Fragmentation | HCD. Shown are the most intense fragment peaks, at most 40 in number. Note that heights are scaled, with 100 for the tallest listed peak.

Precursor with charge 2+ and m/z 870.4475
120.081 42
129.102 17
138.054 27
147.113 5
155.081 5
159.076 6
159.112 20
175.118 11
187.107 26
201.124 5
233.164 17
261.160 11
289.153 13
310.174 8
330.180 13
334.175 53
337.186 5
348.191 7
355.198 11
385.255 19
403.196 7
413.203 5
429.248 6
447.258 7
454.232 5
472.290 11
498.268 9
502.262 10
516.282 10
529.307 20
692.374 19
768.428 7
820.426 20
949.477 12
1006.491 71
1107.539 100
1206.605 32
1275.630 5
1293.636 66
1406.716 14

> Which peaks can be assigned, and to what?
175.118 y1 +R
385.255 y3 +PI
472.290 y4 +S
529.307 y5 +G
692.374 y6 +Y
820.426 y7 +Q
949.477 y8 +E
1006.491 y9 +G
1107.539 y10 +T
1206.605 y11 +V
1293.636 y12 +S
1406.716 y13 +L
187.107 b2 +SV
334.175 b3 +F
447.258 b4 +L
1275.630 y12-H2O
429.248 b4-H2O
516.282 b5-H2O
159.112 a2
159.076 internal-TG
201.124 internal-LS
233.164 internal-FL-CO
261.160 internal-FL
330.180 internal-FLS-H2O
348.191 internal-FLS
355.198 internal-GSPI
120.081 imm F

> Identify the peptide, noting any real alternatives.
SVFLSVTGEQYGSPIR
Posterior probability: 0.99

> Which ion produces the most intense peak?
The m/z 1107.539 peak is y10, meaning the last 10 residues (TGEQYGSPIR), charge 1+.

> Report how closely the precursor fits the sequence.
The mass error is -4.9 ppm, as the calculated m/z is 870.4518.